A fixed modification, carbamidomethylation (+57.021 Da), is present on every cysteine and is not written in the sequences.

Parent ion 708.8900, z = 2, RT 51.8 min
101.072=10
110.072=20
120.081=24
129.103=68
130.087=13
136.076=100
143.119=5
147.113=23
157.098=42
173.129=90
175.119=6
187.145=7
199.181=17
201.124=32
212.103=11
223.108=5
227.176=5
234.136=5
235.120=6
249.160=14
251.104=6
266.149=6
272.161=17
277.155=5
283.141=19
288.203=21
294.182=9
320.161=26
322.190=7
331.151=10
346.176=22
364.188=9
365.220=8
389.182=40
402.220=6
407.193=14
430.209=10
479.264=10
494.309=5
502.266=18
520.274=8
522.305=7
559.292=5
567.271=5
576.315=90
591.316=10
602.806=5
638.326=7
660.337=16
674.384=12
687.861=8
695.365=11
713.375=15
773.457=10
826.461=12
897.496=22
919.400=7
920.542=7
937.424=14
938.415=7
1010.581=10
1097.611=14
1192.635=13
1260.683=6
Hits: {"[Carbamyl]-LYSLALHPNAFK": "probable, 90%"}
Modifications: carbamylation on the N-terminus
Elemental formula: C67H101N17O17
Calculated monoisotopic mass: 1415.7561 Da
Error: +6.6 ppm
Share of listed intensity explained: 77%
Backbone bonds with an ion: 11 of 11
Source protein: DNA-dependent protein kinase catalytic subunit (PRKDC, P78527)
Neutral mass: 1415.765 Da
Residues the ladder does not order: none
Interpreted peaks:
101.072=10 ?
110.072=20 immonium H
120.081=24 immonium F
129.103=68 a1
130.087=13 y1-NH3
136.076=100 immonium Y
143.119=5 ?
147.113=23 y1
157.098=42 b1
173.129=90 internal SL-CO
175.119=6 ?
187.145=7 ?
199.181=17 ?
201.124=32 internal SL
212.103=11 internal PN
223.108=5 internal YS-CO
227.176=5 ?
234.136=5 ?
235.120=6 internal HP
249.160=14 ?
251.104=6 internal YS
266.149=6 ?
272.161=17 internal SLA
277.155=5 y2-NH3
283.141=19 internal PNA
288.203=21 ?
294.182=9 y2
320.161=26 b2
322.190=7 internal ALH
331.151=10 ?
346.176=22 internal YSL-H2O
364.188=9 internal YSL
365.220=8 y3
389.182=40 b3-H2O
402.220=6 ?
407.193=14 b3
430.209=10 internal PNAF
479.264=10 y4
494.309=5 ?
502.266=18 b4-H2O
520.274=8 b4
522.305=7 ?
559.292=5 y5-NH3
567.271=5 ?
576.315=90 y5
591.316=10 b5
602.806=5 ?
638.326=7 ?
660.337=16 ?
674.384=12 ?
687.861=8 ?
695.365=11 ?
713.375=15 y6
773.457=10 ?
826.461=12 y7
897.496=22 y8
919.400=7 ?
920.542=7 ?
937.424=14 ?
938.415=7 ?
1010.581=10 y9
1097.611=14 y10
1192.635=13 ?
1260.683=6 y11

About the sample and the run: Organism: Homo sapiens. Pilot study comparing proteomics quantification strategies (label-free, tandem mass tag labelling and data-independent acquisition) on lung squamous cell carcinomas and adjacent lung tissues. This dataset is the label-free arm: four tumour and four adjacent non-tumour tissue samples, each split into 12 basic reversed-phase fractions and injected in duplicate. Sample details: material: lung tissue; clinical group: lung squamous cell carcinoma tumor; method: label-free LC-MS/MS, Q Exactive, basic reversed-phase fractionation; fraction: bRPLC fraction 04. The peptides result from digestion with trypsin. Fragmentation by HCD.